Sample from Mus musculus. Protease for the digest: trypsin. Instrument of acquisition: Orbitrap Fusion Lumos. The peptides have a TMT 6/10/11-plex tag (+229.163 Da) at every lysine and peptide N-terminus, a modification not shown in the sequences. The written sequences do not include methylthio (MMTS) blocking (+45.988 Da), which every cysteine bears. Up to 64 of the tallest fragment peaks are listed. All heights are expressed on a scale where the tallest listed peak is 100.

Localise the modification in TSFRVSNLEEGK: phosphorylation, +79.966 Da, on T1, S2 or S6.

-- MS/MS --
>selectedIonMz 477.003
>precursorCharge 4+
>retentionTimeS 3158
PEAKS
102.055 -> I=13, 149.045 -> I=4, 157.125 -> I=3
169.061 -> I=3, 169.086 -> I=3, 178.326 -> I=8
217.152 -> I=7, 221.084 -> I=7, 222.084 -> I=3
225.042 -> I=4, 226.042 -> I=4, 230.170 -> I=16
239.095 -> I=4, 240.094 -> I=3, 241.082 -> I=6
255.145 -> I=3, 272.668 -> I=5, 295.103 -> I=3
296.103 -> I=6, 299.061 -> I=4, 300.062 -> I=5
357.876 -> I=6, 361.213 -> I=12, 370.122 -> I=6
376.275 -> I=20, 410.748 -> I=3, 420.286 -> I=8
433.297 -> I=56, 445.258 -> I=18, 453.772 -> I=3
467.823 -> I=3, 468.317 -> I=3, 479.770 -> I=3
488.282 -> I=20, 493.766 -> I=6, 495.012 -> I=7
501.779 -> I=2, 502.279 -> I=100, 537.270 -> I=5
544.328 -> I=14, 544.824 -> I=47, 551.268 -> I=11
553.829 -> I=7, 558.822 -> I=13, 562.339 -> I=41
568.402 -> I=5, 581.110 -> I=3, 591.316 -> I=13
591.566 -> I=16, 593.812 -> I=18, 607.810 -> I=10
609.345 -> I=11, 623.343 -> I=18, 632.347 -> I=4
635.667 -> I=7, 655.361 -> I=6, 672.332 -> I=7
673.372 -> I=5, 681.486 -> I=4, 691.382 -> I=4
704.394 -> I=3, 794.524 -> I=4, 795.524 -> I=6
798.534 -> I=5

site: S6 | peptide: TSFRVS(+79.97)NLEEGK. Placement on S6 fits b4++ at 361.213 and b5++ at 410.748; placement on S2 does not. ion(s): b4++ at 361.213 and b5++ at 410.748 | fits: S6 | does not fit: T1.

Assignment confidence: 0.98
Fragment ions:
376.275 y1
433.297 y2
217.152 y2++
562.339 y3
691.382 y4
361.213 b4++
410.748 b5++
551.268 b7++
607.810 b8++
672.332 b9++
544.328 y3-H2O
272.668 y3-H2O++
673.372 y4-H2O
704.394 b4-NH3
445.258 b6-H3PO4++
502.279 b7-H3PO4++
558.822 b8-H3PO4++
623.343 b9-H3PO4++
635.667 parent+++
102.055 immonium E
230.170 intact tag